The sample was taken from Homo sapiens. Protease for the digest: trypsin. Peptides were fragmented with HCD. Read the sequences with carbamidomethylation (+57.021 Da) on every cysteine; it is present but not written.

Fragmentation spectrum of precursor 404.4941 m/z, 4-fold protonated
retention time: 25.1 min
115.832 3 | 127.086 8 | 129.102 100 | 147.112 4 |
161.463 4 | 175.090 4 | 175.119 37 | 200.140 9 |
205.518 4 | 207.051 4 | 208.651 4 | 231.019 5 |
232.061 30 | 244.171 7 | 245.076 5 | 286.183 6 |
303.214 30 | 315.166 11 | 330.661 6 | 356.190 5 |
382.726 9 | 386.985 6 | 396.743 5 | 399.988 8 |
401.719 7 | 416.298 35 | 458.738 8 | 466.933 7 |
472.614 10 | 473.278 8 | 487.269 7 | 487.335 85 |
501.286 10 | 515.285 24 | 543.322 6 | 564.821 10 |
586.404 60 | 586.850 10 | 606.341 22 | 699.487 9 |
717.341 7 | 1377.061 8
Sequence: AKDKKTDEIVALKR
Posterior probability: 99%
PTMs: none
Chemical formula: C70H127N21O22
Precursor mass error: +0.5 ppm
Matched intensity: 57%
Stretches of unproven order: A1-K2, T6-E8
Explained peaks: 175.12 is y1 | 200.14 is b2 | 208.65 is y3^2 | 244.17 is y4^2 | 245.08 is int. DE | 286.18 is b5^2 | 303.21 is y2 | 315.17 is b3 | 399.99 is precursor-18^4 | 416.30 is y3 | 458.74 is b8^2 | 472.61 is y12^3 | 487.34 is y4 | 515.29 is b9^2 | 564.82 is b10^2 | 586.40 is y5 | 586.85 is y10^2 | 699.49 is y6